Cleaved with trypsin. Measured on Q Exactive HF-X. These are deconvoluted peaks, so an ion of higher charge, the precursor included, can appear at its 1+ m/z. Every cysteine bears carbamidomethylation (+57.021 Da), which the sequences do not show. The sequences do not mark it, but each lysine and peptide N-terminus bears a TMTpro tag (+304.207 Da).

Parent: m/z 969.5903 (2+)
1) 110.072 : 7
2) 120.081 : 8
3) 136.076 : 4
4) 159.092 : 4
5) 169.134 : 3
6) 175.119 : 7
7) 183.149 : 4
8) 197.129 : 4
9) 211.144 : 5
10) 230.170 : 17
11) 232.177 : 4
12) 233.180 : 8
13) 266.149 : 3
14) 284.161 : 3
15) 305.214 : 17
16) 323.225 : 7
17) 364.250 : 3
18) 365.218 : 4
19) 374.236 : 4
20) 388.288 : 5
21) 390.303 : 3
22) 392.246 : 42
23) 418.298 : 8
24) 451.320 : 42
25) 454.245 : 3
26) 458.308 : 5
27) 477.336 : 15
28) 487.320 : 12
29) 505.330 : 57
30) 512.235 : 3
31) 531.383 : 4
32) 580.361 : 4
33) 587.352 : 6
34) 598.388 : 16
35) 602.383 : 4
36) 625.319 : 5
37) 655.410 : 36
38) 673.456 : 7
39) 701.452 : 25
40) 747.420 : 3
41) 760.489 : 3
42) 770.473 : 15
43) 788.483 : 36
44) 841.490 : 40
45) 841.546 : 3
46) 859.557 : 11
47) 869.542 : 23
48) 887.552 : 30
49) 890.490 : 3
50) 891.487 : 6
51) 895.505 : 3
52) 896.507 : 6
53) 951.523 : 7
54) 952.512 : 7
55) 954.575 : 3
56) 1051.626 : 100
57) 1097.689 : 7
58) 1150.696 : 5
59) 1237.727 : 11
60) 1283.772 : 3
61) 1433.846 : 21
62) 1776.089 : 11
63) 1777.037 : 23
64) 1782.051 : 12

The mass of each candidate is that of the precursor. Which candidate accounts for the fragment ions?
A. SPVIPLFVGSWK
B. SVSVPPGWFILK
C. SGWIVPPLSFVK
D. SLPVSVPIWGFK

D, sequence SLPVSVPIWGFK.

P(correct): 0.99
Fragment annotation:
y1+ 451.320
y2+ 598.388
y3+ 655.410
y4+ 841.490
y5+ 954.575
y6+ 1051.626
y7+ 1150.696
y8+ 1237.727
y10+ 1433.846
b1+ 392.246
b2+ 505.330
b3+ 602.383
b4+ 701.452
b5+ 788.483
b6+ 887.552
b8+ 1097.689
b9+ 1283.772
b2-H2O+ 487.320
b5-H2O+ 770.473
b6-H2O+ 869.542
a1+ 364.250
a2+ 477.336
a4+ 673.456
a5+ 760.489
a6+ 859.557
PV-CO internal 169.134
LP-CO internal 183.149
PV internal 197.129
LP internal 211.144
PVS-H2O internal 266.149
PVS internal 284.161
PIWG internal 454.245
Imm-F 120.081
Imm-W 159.092
tag ion 305.214